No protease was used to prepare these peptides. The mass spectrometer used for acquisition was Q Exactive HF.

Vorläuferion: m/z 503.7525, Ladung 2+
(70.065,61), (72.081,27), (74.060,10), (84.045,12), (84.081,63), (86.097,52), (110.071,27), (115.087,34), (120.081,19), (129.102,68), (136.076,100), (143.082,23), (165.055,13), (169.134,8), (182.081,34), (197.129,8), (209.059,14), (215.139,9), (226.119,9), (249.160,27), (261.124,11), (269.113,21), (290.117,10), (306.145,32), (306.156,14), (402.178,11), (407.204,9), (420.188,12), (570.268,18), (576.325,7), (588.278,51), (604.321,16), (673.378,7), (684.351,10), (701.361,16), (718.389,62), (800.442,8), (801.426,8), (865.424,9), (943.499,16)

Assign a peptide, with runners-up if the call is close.
AAYIPAHTY
Match probability: 99%
Also possible: none close

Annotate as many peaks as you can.
y1: 182.08
y3: 420.19
y5: 588.28
y6: 701.36
b2: 143.08
b3: 306.15
y3-18: 402.18
y5-18: 570.27
a2: 115.09
internal-PAH: 306.16
internal-PAHT: 407.20
immonium P: 70.07
immonium T: 74.06
immonium L/I: 86.10
immonium H: 110.07
immonium Y: 136.08

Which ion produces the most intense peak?
At m/z 136.076 the ion is immonium Y, which denotes the immonium ion of tyrosine.